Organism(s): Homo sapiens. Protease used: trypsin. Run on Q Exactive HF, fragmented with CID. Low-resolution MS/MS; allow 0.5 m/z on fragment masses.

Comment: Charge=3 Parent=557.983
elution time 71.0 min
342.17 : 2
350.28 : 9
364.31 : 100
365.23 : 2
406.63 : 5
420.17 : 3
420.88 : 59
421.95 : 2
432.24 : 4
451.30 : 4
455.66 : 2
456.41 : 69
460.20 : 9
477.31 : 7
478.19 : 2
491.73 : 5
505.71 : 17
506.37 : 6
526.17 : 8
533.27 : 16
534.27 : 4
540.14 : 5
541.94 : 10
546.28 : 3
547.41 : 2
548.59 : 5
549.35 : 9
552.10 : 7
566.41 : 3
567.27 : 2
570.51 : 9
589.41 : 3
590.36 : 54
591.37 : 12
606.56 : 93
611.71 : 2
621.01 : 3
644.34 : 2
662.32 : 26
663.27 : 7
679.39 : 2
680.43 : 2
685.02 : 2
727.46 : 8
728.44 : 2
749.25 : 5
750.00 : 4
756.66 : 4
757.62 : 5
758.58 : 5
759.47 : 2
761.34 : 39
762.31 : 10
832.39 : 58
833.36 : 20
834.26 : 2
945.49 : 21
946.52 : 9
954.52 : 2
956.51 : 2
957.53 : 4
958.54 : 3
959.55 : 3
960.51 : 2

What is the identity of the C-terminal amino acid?
Arginine, written R.

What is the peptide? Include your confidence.
(tmtpro)-TALHLAVETQER (very high, 99%)

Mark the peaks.
m/z 432.24: y3
m/z 533.27: y4
m/z 662.32: y5
m/z 761.34: y6
m/z 832.39: y7
m/z 945.49: y8
m/z 541.94: y9++
m/z 477.31: b2
m/z 590.36: b3
m/z 727.46: b4
m/z 364.31: b4++
m/z 420.88: b5++
m/z 456.41: b6++
m/z 505.71: b7++
m/z 570.51: b8++
m/z 621.01: b9++
m/z 685.02: b10++
m/z 478.19: b2 13C
m/z 534.27: y4 13C
m/z 591.37: b3 13C
m/z 663.27: y5 13C
m/z 728.44: b4 13C
m/z 762.31: y6 13C
m/z 833.36: y7 13C
m/z 946.52: y8 13C